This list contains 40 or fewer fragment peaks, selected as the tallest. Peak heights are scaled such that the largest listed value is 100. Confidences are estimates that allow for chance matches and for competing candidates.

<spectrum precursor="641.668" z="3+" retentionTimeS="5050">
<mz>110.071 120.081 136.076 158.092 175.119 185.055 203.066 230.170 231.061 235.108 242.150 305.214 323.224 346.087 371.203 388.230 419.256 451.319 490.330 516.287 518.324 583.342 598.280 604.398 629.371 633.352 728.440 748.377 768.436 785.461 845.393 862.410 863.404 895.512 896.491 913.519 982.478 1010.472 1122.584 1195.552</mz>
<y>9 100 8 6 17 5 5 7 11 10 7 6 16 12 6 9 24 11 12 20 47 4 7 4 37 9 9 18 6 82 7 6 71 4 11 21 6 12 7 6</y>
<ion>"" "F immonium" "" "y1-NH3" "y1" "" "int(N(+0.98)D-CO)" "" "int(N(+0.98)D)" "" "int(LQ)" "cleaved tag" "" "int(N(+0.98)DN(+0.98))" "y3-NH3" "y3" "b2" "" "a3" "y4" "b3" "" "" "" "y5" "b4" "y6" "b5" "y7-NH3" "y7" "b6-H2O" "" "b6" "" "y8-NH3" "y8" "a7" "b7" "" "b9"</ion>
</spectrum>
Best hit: (+304.21)-GGVN(+0.98)DN(+0.98)FQGVLQNVR
How sure: very high
Could also be: nothing close
Modified residues: a TMTpro tag on the N-terminus, deamidation on N4 and deamidation on N6
Molecular formula: C76[13C]7H132N22[15N]2O28
Bond coverage: 12 of 14
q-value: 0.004
From protein: Thrombospondin-1 (THBS1, P07996)
Location: 202-216
Taxon: Homo sapiens
Neutral mass: 1921.982 Da
Order not fixed by the main ion series: G1-G2, N13-V14

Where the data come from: organism=Homo sapiens. Cleaved with trypsin. Tandem mass spectra were obtained on Orbitrap Exploris 480 by means of HCD fragmentation.